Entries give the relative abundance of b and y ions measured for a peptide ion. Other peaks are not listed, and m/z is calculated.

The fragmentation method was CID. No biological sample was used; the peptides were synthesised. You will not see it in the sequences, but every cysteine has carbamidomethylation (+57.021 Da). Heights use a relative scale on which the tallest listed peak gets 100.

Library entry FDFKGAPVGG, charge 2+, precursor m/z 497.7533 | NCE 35
232.129(2%) y3+
263.103(29%) b2+
329.182(63%) y4+
366.706(2%) y8++
382.192(35%) b7++
400.219(3%) y5+
410.171(9%) b3+
424.219(2%) y9++
431.727(26%) b8++
457.241(14%) y6+
460.237(44%) b9++
538.266(9%) b4+
585.336(10%) y7+
595.287(4%) b5+
666.325(68%) b6+
732.404(76%) y8+
763.377(6%) b7+
847.431(9%) y9+
862.446(100%) b8+

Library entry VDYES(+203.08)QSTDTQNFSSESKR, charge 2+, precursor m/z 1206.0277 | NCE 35
378.166(1%) b3+
390.246(5%) y3+
519.289(4%) y4+
606.321(10%) y5+
649.802(1%) y11++
693.353(17%) y6+
807.871(2%) y14++
840.421(13%) y7+
952.927(15%) y15++
954.464(22%) y8+
1017.448(2%) y16++
1082.522(20%) y9+
1098.980(94%) y17++
1113.458(1%) b8+
1156.494(4%) y18++
1183.570(100%) y10+
1298.597(19%) y11+
1399.645(10%) y12+
1486.677(26%) y13+
1614.735(2%) y14+

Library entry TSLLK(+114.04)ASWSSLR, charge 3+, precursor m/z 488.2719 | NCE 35
175.119(5%) y1+
189.087(16%) b2+
231.637(4%) y4++
288.203(5%) y2+
302.171(13%) b3+
324.677(36%) y5++
329.200(4%) b5++
364.719(2%) b6++
368.193(10%) y6++
375.235(46%) y3+
403.711(11%) y7++
408.235(50%) b7++
415.255(33%) b4+
462.267(100%) y4+
501.274(14%) b8++
524.780(36%) y8++
544.790(15%) b9++
581.322(44%) y9++
588.306(4%) b10++
637.864(87%) y10++
644.848(8%) b11++
648.346(89%) y5+
657.393(15%) b5+
681.380(19%) y11++
728.430(11%) b6+
735.378(9%) y6+
806.416(3%) y7+
815.462(15%) b7+

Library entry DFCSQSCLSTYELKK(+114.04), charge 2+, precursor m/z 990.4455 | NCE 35
389.251(47%) y2+
423.133(21%) b3+
491.764(5%) y7++
502.335(44%) y3+
510.165(5%) b4+
548.306(1%) y8++
628.321(3%) y9++
631.377(56%) y4+
638.224(11%) b5+
671.837(2%) y10++
725.256(14%) b6+
735.867(8%) y11++
779.383(16%) y12++
794.441(68%) y5+
859.398(63%) y13++
860.371(7%) b14++
885.287(11%) b7+
895.488(58%) y6+
932.932(39%) y14++
982.520(49%) y7+
998.371(15%) b8+
1085.403(12%) b9+
1095.604(42%) y8+
1186.450(5%) b10+
1255.635(54%) y9+
1342.667(100%) y10+
1349.514(14%) b11+
1470.726(16%) y11+
1478.556(27%) b12+
1557.758(33%) y12+
1591.640(22%) b13+
1719.735(8%) b14+

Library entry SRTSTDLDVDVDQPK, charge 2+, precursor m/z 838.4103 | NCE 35
244.140(8%) b2+
372.224(12%) y3+
458.225(1%) y8++
487.251(7%) y4+
488.241(3%) b9++
533.268(2%) b5+
545.754(1%) b10++
586.320(48%) y5+
595.288(1%) b11++
648.295(65%) b6+
701.346(13%) y6+
716.831(2%) b13++
761.379(9%) b7+
765.358(2%) b14++
794.894(3%) y14++
800.415(46%) y7+
876.406(61%) b8+
915.442(8%) y8+
975.474(17%) b9+
1028.526(50%) y9+
1090.501(83%) b10+
1143.553(4%) y10+
1189.570(17%) b11+
1244.600(3%) y11+
1304.596(100%) b12+
1331.633(2%) y12+
1432.655(89%) b13+

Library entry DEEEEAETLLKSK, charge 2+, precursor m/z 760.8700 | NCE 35
234.145(14%) y2+
245.077(17%) b2+
345.231(2%) y6++
362.240(24%) y3+
374.119(17%) b3+
445.271(5%) y8++
475.324(30%) y4+
503.162(14%) b4+
509.793(6%) y9++
574.314(19%) y10++
588.408(22%) y5+
632.205(12%) b5+
638.835(70%) y11++
644.301(2%) b11++
687.817(25%) b12++
689.456(57%) y6+
703.242(90%) b6+
818.498(57%) y7+
832.284(11%) b7+
889.535(100%) y8+
933.332(15%) b8+
1018.578(71%) y9+
1046.416(14%) b9+
1147.620(44%) y10+
1159.500(14%) b10+
1276.663(22%) y11+
1374.627(9%) b12+

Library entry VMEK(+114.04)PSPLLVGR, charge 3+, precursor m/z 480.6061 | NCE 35
175.119(2%) y1+
222.650(4%) y4++
231.116(29%) b2+
232.140(20%) y2+
301.652(1%) b4++
327.719(64%) y6++
331.209(51%) y3+
350.178(3%) b5++
360.159(9%) b3+
371.235(3%) y7++
393.694(25%) b6++
419.761(58%) y8++
442.221(16%) b7++
444.293(78%) y4+
498.763(28%) b8++
540.830(28%) y9++
555.305(41%) b9++
557.377(18%) y5+
602.297(29%) b4+
605.351(100%) y10++
633.350(2%) b11++
654.430(34%) y6+
670.871(25%) y11++
699.349(2%) b5+
741.462(3%) y7+
786.381(23%) b6+
838.515(11%) y8+
996.518(3%) b8+

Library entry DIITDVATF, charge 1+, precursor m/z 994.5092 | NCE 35
443.250(2%) b4+
552.266(2%) y5+
558.277(5%) b5+
653.314(5%) y6+
657.345(35%) b6+
728.383(53%) b7+
766.398(4%) y7+
829.430(100%) b8+